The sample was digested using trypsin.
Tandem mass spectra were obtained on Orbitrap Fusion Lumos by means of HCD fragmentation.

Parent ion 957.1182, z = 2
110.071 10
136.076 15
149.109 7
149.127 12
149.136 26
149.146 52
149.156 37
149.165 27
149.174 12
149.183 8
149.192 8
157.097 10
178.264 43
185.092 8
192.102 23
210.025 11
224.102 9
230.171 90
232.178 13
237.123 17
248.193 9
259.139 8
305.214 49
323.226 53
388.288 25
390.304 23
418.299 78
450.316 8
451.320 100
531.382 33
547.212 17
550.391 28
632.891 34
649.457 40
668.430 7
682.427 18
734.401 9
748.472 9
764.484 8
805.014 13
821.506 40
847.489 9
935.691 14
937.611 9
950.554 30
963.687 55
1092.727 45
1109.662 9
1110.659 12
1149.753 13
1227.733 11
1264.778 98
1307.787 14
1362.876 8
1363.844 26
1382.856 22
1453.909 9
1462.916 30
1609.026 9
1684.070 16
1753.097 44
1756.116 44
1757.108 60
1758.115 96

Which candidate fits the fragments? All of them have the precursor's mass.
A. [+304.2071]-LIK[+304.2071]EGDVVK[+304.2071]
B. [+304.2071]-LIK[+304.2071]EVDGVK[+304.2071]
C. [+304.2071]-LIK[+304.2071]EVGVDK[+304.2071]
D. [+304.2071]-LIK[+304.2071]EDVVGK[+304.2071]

A

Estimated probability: 99%
Fragment assignments:
305.214 → cleaved tag
390.304 → a_1
418.299 → b_1
451.320 → y_1
531.382 → b_2
550.391 → y_2
632.891 → b_6++
649.457 → y_3
682.427 → b_7++
734.401 → int(K[+304.2071]EGD)
748.472 → y_8++
764.484 → y_4
821.506 → y_5
935.691 → a_3
950.554 → y_6
963.687 → b_3
1092.727 → b_4
1149.753 → b_5
1264.778 → b_6
1363.844 → b_7
1382.856 → y_7
1462.916 → b_8